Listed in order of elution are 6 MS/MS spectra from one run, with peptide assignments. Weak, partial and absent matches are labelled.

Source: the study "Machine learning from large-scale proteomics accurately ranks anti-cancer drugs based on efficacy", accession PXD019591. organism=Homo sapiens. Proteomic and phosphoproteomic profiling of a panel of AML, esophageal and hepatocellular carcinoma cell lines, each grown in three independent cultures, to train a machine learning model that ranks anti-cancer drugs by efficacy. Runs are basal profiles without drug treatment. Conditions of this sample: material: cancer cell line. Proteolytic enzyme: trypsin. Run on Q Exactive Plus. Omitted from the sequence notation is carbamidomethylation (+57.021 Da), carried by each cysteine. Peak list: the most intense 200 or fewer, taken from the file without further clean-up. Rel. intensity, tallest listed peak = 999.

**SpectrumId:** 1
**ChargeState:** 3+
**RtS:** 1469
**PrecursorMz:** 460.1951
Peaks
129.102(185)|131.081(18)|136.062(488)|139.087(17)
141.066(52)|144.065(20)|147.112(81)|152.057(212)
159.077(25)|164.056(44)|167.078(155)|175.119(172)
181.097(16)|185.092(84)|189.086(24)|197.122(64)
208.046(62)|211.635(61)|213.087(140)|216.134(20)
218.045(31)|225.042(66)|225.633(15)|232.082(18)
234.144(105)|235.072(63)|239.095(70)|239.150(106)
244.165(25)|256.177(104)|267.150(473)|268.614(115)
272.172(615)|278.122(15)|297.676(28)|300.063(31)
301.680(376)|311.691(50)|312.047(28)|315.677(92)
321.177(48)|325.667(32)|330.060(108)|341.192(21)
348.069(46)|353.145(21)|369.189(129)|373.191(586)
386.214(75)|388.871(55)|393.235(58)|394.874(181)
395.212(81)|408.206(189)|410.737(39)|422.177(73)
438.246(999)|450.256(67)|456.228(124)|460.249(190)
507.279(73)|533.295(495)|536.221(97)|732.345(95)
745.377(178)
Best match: VRHGT(+79.97)PDPS(+79.97)PR
P(correct): 0.99
Assigned peaks: 175.119 = y1 | 272.172 = y2 | 536.221 = y4 | 268.614 = y4(2+) | 256.177 = b2 | 393.235 = b3 | 197.122 = b3(2+) | 450.256 = b4 | 225.633 = b4(2+) | 422.177 = b7(2+) | 341.192 = y3-H3PO4 | 438.246 = y4-H3PO4 | 325.667 = y6-H3PO4(2+) | 239.150 = b2-NH3 | 533.295 = b5-H3PO4 | 267.150 = b5-H3PO4(2+) | 315.677 = b6-H3PO4(2+) | 745.377 = b7-H3PO4 | 373.191 = b7-H3PO4(2+) | 185.092 = internal PD-CO | 213.087 = internal PD

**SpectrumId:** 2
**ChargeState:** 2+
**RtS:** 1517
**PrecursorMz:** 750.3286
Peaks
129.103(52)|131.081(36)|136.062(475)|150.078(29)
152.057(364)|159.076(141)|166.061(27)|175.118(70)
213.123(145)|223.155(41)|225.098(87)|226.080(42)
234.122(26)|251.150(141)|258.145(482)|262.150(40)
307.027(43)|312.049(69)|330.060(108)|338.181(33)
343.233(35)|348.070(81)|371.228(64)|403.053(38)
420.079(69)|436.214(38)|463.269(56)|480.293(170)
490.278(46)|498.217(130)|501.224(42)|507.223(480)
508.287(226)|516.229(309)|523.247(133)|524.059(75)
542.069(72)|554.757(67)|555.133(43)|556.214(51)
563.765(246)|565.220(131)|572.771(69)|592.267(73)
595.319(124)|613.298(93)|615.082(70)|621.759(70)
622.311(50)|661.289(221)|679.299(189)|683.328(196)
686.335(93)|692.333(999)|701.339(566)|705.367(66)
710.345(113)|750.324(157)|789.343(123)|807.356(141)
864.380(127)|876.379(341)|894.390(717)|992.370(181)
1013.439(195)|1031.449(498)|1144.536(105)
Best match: SAVLHSQSS(+79.97)SSSSR
P(correct): 0.80
Close rivals: SAVLHSQS(+79.97)SSSSSR (0.20)
The doubt is over which residue is modified.
Assigned peaks, assuming the first: 175.118 = y1 | 262.150 = y2 | 436.214 = y4 | 523.247 = y5 | 992.370 = y9 | 565.220 = y10(2+) | 621.759 = y11(2+) | 159.076 = b2 | 258.145 = b3 | 371.228 = b4 | 508.287 = b5 | 595.319 = b6 | 592.267 = y6-H3PO4 | 679.299 = y7-H3PO4 | 807.356 = y8-H3PO4 | 894.390 = y9-H3PO4 | 1031.449 = y10-H3PO4 | 516.229 = y10-H3PO4(2+) | 556.214 = y10-H2O(2+) | 1144.536 = y11-H3PO4 | 572.771 = y11-H3PO4(2+) | 490.278 = b5-H2O | 705.367 = b7-H2O | 131.081 = a2 | 343.233 = a4 | 480.293 = a5 | 701.339 = precursor-H3PO4(2+) | 750.324 = precursor(2+) | 223.155 = internal LH-CO | 225.098 = internal HS | 251.150 = internal LH | 338.181 = internal LHS

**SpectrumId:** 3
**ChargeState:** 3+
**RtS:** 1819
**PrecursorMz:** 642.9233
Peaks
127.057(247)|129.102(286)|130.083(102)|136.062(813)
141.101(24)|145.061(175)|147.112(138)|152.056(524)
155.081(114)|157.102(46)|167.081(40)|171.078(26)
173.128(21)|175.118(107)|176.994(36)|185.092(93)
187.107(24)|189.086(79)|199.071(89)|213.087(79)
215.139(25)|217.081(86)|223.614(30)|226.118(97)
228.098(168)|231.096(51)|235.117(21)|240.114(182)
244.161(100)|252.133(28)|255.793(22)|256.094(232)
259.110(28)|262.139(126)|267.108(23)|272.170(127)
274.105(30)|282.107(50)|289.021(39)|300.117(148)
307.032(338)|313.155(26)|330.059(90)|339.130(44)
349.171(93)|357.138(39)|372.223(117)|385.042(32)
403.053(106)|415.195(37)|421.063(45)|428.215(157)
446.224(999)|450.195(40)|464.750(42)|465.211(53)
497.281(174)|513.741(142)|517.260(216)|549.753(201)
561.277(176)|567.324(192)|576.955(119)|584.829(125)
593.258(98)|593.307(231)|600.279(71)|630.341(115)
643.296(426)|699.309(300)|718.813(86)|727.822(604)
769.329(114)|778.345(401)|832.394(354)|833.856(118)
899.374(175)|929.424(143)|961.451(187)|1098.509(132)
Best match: GSETGS(+79.97)ETHESDLAPSDK
P(correct): 0.99
Assigned peaks: 147.112 = y1 | 262.139 = y2 | 349.171 = y3 | 446.224 = y4 | 223.614 = y4(2+) | 517.260 = y5 | 630.341 = y6 | 832.394 = y8 | 961.451 = y9 | 1098.509 = y10 | 549.753 = y10(2+) | 600.279 = y11(2+) | 145.061 = b2 | 274.105 = b3 | 129.102 = y1-H2O | 130.083 = y1-NH3 | 428.215 = y4-H2O | 699.309 = y13-H3PO4(2+) | 727.822 = y14-H3PO4(2+) | 778.345 = y15-H3PO4(2+) | 256.094 = b3-H2O | 357.138 = b4-H2O | 167.081 = internal PS-H2O | 185.092 = internal PS | 189.086 = internal SE-CO | 199.071 = internal SE-H2O | 213.087 = internal ET-H2O | 217.081 = internal SE | 231.096 = internal ET | 267.108 = internal HE | 282.107 = internal PSD-H2O | 300.117 = internal PSD

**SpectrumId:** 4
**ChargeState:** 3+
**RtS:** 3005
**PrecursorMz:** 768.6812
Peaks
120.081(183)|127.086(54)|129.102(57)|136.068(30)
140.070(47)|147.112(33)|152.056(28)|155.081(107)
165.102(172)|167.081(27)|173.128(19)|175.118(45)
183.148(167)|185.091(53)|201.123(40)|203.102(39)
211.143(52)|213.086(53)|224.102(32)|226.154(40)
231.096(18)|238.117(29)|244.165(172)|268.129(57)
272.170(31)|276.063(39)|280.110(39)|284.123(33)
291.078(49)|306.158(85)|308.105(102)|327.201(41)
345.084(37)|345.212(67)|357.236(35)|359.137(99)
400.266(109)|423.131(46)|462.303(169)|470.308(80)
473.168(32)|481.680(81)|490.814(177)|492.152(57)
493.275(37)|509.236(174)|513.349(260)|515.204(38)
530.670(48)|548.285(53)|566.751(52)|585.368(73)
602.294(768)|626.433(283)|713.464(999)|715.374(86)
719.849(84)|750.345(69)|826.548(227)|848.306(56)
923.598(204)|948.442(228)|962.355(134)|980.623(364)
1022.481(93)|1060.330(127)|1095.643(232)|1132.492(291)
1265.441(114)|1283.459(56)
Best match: ETADS(+79.97)HENNMDGPISLIRPK
P(correct): 0.90
Close rivals: ET(+79.97)ADSHENNMDGPISLIRPK (0.05)
The doubt is over which residue is modified.
Assigned peaks, assuming the first: 147.112 = y1 | 244.165 = y2 | 400.266 = y3 | 513.349 = y4 | 626.433 = y5 | 713.464 = y6 | 357.236 = y6(2+) | 826.548 = y7 | 923.598 = y8 | 462.303 = y8(2+) | 980.623 = y9 | 490.814 = y9(2+) | 1095.643 = y10 | 231.096 = b2 | 129.102 = y1-H2O | 226.154 = y2-H2O | 213.086 = b2-H2O | 284.123 = b3-H2O | 1060.330 = b9-H2O | 530.670 = b9-H2O(2+) | 1283.459 = b12-H3PO4 | 203.102 = a2 | 127.086 = internal GP-CO | 155.081 = internal GP | 173.128 = internal IS-CO | 183.148 = internal PI-CO | 201.123 = internal IS | 211.143 = internal PI | 470.308 = internal SLIR

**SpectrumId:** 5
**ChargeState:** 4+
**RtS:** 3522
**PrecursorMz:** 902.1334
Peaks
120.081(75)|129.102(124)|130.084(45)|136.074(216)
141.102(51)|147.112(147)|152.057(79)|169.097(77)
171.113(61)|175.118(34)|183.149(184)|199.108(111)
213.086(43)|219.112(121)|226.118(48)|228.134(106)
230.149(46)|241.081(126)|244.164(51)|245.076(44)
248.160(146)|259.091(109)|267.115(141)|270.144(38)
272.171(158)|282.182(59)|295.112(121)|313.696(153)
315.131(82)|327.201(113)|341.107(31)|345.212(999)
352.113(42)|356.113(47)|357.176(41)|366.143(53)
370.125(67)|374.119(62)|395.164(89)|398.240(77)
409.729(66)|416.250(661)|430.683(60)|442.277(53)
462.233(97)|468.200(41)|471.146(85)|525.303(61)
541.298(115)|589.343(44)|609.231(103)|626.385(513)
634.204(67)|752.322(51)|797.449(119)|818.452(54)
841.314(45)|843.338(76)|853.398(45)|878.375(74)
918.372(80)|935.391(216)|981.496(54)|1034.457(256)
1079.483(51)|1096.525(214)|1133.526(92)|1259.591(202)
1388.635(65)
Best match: YMAENPTAGVVQEEEEDNLEYDS(+79.97)DGNPIAPTK
P(correct): 0.99
Assigned peaks: 147.112 = y1 | 248.160 = y2 | 345.212 = y3 | 416.250 = y4 | 626.385 = y6 | 313.696 = y6(2+) | 797.449 = y8 | 1079.483 = y10 | 295.112 = b2 | 366.143 = b3 | 609.231 = b5 | 878.375 = b8 | 935.391 = b9 | 1034.457 = b10 | 1133.526 = b11 | 129.102 = y1-H2O | 130.084 = y1-NH3 | 230.149 = y2-H2O | 327.201 = y3-H2O | 398.240 = y4-H2O | 981.496 = y10-H3PO4 | 1096.525 = y11-H3PO4 | 1259.591 = y12-H3PO4 | 1388.635 = y13-H3PO4 | 918.372 = b9-NH3 | 267.115 = a2 | 141.102 = internal AP-CO | 169.097 = internal AP | 171.113 = internal PT-CO | 199.108 = internal PT | 228.134 = internal VQ | 241.081 = internal EE-H2O | 245.076 = internal ED | 259.091 = internal EE | 270.144 = internal PTA | 282.182 = internal PIA | 315.131 = internal AEN | 357.176 = internal VQE | 374.119 = internal EED | 525.303 = internal PTAGVV | 136.074 = Y immonium

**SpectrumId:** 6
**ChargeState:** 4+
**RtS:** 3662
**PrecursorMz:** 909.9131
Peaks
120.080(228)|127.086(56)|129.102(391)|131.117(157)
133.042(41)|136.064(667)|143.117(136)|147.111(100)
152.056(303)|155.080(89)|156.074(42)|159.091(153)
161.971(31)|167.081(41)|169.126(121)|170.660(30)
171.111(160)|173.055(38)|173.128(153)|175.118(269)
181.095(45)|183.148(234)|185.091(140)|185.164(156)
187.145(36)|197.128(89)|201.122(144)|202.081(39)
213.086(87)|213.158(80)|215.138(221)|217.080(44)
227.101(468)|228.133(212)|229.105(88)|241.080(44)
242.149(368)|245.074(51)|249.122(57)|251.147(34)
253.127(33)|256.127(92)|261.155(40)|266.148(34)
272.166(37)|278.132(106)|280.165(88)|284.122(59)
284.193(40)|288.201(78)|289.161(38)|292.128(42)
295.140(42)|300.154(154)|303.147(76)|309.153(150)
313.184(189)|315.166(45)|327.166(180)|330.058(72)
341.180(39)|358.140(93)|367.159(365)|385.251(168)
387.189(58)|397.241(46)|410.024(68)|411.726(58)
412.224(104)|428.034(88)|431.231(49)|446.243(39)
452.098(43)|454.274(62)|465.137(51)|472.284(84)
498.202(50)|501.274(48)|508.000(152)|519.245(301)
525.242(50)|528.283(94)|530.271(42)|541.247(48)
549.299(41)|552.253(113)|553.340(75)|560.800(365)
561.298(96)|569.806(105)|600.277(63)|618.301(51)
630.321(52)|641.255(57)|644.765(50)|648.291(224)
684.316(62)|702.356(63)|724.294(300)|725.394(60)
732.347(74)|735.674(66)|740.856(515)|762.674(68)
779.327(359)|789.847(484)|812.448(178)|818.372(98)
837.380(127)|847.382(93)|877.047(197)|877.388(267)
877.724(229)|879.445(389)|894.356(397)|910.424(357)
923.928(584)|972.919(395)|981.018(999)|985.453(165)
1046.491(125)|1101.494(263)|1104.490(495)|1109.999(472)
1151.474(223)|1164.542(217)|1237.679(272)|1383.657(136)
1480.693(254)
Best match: LQALKEEPQTVPEMPGET(+79.97)PPLS(+79.97)PIDMESQER
P(correct): 0.90
Assigned peaks: 175.118 = y1 | 519.245 = y4 | 648.291 = y5 | 779.327 = y6 | 894.356 = y7 | 1104.490 = y9 | 789.847 = y13(2+) | 242.149 = b2 | 313.184 = b3 | 812.448 = b7 | 569.806 = b10(2+) | 1237.679 = b11 | 1383.657 = y12-H3PO4 | 1480.693 = y13-H3PO4 | 740.856 = y13-H3PO4(2+) | 972.919 = y17-H3PO4(2+) | 1151.474 = y20-H3PO4(2+) | 446.243 = b8-H2O(2+) | 560.800 = b10-H2O(2+) | 284.122 = internal PGE | 309.153 = internal PQT-H2O | 327.166 = internal PQT | 358.140 = internal PEM | 465.137 = internal PGET(+79.97) | 641.255 = internal PEMPGE | 561.298 = b10-H2O(2+) 13C